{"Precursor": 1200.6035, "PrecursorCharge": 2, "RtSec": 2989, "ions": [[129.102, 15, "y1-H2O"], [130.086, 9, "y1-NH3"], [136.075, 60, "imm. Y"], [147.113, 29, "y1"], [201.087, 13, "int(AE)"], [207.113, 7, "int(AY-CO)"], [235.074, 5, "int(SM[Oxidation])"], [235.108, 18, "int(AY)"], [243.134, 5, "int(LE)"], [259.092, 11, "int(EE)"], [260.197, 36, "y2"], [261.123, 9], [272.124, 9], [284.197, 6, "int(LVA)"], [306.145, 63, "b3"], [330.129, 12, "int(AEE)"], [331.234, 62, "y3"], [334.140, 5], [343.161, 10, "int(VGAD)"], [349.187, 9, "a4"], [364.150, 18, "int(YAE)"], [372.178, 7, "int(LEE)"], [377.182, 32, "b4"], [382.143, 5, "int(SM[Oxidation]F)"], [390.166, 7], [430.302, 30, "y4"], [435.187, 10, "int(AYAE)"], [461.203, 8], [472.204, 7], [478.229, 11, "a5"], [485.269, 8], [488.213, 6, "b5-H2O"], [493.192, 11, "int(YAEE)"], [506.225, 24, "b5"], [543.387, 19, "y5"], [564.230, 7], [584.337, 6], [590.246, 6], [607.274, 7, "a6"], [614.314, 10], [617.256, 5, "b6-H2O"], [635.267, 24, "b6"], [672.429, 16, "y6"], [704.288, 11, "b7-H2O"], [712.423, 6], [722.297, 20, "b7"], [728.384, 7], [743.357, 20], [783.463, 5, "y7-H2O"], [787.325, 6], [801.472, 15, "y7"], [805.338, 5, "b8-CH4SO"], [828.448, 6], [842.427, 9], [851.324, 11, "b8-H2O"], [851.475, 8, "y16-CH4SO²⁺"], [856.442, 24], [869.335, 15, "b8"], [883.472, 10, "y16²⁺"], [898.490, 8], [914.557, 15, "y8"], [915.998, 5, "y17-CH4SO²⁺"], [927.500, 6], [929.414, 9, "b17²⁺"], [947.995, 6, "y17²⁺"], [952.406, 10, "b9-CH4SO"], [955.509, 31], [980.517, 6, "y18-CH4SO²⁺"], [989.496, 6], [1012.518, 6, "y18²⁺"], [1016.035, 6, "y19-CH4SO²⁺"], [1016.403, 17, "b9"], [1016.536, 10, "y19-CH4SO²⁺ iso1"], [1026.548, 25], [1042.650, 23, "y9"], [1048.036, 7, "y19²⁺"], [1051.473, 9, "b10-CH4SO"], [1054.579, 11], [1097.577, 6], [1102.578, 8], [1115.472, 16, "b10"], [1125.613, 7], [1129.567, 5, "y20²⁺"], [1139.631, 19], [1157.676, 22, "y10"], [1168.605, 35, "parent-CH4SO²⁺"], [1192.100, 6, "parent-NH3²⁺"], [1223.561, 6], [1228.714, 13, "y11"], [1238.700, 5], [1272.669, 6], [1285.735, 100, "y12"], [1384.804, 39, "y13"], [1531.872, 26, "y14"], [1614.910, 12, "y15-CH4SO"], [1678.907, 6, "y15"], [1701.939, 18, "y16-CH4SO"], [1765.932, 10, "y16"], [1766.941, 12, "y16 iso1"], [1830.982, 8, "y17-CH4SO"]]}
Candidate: AAYAEESM[Oxidation]FVGADKLEELVALK
Match probability: 0.99
Not ruled out: none found
PTMs: oxidation on M8 | Elemental formula: C107H170N24O36S | Error: -0.2 ppm | Intensity explained: 79% | Bonds covered: 20 of 21 | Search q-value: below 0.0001 | Residues whose order the peaks leave open: none

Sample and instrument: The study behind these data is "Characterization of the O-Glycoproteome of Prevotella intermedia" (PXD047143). The specimen is from Prevotella intermedia ATCC 25611 = DSM 20706. The protease used was trypsin. For these measurements the instrument was Orbitrap Fusion Lumos.